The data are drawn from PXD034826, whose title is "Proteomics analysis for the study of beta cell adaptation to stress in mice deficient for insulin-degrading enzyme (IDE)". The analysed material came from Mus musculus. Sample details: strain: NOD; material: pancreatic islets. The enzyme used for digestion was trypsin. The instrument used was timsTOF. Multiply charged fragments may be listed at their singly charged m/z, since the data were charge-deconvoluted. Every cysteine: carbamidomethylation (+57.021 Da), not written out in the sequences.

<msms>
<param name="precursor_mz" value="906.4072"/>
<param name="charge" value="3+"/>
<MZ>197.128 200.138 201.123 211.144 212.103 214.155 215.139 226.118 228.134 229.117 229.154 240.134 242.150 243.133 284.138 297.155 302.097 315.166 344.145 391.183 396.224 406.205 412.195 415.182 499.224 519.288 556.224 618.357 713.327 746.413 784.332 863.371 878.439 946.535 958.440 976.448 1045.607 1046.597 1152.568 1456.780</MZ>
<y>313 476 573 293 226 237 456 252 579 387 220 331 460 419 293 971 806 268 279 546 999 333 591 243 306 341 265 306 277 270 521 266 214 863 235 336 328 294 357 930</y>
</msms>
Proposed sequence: DGELPVEDDIDLSDVELDDLEKDE, probability 60%
Ions assigned:
mz,ion
302.097,b(3)
391.183,y(3)
976.448,y(8)
863.371,y(7)
415.182,b(4)
958.440,y(8)-18